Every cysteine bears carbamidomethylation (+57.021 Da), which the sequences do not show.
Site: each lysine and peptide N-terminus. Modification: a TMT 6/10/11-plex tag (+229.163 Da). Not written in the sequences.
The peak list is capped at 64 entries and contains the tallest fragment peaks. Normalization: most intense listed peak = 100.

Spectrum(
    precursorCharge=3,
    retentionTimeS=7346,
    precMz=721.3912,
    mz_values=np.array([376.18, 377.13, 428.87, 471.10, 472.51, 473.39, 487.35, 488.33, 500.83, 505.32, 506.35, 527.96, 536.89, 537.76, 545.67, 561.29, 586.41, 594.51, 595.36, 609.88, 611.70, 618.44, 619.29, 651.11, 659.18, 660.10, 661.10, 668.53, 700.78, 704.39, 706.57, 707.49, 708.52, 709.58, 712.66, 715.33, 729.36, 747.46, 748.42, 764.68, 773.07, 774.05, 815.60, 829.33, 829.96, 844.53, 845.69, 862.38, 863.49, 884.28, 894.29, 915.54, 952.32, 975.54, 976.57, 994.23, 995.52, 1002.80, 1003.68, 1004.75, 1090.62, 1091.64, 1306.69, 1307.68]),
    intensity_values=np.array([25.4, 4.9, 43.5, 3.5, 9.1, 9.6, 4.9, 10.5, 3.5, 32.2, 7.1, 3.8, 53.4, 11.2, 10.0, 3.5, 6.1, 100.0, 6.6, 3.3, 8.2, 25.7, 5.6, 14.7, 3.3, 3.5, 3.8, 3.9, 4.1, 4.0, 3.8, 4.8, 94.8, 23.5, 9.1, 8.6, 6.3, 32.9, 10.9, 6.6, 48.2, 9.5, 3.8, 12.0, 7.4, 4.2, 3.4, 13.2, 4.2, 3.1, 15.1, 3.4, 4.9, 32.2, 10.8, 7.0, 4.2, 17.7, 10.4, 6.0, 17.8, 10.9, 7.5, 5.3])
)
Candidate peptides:
  IERLDTDDLDEIEK: 99%
Calculated mass: 2161.1520 Da | Precursor mass error: -0.1 ppm | Precursor neutral mass: 2161.152 Da
Matched peaks:
376.18,y1
505.32,y2
618.44,y3
747.46,y4
862.38,y5
975.54,y6
1090.62,y7
545.67,y7++
1306.69,y9
428.87,b5++
536.89,b7++
594.51,b8++
651.11,b9++
708.52,b10++
773.07,b11++
829.33,b12++
894.29,b13++
487.35,y2-H2O
729.36,y4-H2O
844.53,y5-H2O
488.33,y2-NH3 or y6++
715.33,parent-H2O+++
377.13,y1 isotope
506.35,y2 isotope
619.29,y3 isotope
748.42,y4 isotope
863.49,y5 isotope
976.57,y6 isotope
1091.64,y7 isotope
1307.68,y9 isotope

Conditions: Organism of origin: Homo sapiens. The enzyme used for digestion was trypsin. Measured on Orbitrap Fusion (CID). The fragment scans are low resolution (about ±0.5 m/z).